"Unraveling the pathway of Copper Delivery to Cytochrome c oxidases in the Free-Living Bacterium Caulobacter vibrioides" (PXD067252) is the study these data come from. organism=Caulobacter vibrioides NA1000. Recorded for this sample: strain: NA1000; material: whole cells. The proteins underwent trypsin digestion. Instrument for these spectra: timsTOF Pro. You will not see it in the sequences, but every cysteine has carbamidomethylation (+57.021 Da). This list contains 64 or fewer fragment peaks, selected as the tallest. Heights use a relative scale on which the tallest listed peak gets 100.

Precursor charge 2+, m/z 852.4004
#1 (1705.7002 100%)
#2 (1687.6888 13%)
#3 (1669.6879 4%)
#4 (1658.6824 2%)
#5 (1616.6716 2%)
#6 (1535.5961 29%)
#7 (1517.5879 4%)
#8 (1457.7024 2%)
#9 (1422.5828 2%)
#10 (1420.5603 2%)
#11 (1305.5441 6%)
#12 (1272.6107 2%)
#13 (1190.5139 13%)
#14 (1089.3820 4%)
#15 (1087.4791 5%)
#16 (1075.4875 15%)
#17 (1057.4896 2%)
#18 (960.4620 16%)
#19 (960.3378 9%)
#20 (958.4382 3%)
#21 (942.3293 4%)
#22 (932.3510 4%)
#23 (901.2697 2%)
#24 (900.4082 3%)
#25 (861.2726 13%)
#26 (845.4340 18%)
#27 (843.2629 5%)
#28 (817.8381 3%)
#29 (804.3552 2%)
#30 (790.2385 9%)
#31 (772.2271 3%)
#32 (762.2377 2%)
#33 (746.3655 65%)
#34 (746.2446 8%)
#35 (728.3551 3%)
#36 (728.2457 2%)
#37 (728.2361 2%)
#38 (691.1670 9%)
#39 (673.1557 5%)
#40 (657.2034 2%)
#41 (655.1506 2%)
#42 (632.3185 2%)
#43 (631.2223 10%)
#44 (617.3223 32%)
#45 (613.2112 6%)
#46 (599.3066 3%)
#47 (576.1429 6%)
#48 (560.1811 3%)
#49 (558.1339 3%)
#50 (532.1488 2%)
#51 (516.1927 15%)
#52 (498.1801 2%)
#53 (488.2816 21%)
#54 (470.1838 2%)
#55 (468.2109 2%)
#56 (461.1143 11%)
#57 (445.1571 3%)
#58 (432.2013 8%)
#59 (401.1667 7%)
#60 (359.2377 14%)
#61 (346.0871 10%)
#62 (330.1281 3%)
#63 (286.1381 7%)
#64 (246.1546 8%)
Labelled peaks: no ion series assigned
What it could be: none found
Precursor neutral mass: 1702.786 Da